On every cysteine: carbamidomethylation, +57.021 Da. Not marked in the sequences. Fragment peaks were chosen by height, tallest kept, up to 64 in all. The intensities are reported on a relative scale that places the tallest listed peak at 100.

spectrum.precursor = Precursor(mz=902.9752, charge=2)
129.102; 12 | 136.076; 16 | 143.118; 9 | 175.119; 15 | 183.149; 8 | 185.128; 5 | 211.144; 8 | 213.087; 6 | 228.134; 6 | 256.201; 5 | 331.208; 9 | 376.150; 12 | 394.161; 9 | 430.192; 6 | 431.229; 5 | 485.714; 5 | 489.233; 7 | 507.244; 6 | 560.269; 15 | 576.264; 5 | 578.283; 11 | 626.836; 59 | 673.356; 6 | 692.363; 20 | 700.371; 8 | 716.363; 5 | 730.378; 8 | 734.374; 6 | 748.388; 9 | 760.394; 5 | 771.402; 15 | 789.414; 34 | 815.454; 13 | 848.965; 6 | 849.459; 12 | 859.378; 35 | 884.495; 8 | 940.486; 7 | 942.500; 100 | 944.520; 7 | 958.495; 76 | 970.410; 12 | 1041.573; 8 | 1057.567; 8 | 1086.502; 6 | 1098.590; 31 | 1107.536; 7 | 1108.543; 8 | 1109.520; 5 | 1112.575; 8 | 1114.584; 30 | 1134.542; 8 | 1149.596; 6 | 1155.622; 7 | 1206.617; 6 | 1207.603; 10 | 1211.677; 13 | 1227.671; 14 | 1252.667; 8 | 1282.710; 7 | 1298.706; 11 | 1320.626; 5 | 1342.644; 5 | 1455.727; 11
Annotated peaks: nothing assigned
Matches: none found

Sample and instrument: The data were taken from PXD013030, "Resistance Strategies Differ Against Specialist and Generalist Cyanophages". Sample details: organism: Synechococcus; treatment: cyanophage infection. Protein cleavage by trypsin. The fragmentation method was HCD, and the measurements were made on Q Exactive.